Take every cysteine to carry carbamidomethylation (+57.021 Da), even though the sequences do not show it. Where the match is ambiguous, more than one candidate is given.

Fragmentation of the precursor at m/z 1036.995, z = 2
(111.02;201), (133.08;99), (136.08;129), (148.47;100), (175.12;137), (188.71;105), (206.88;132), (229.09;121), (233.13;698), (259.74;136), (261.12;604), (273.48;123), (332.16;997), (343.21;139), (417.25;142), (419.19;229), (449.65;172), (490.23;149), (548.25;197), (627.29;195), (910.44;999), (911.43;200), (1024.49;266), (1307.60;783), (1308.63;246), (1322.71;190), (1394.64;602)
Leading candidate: PYAISFSPWNPSVHDEAR
Confidence: very high
Next best: none in contention
Molecular formula: C95H133N25O28; Calculated mass: 2071.9752 Da; Protein: AKT-interacting protein (AKTIP, Q9H8T0); Location: 233-250; Taxon: Homo sapiens; Observed mass: 2071.975 Da; Order not fixed by the main ion series: P1-Y2, I4-F6, P8-W9, P11-V13, D15-A17
Annotated peaks:
136.08 → Imm-Y
175.12 → y1
233.13 → a2
261.12 → b2
332.16 → b3
419.19 → int SFSP
490.23 → y4
627.29 → y5
910.44 → y8
1024.49 → y9
1307.60 → y11
1394.64 → y12

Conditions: Species of origin: Homo sapiens. The technique used to fragment the peptides was HCD.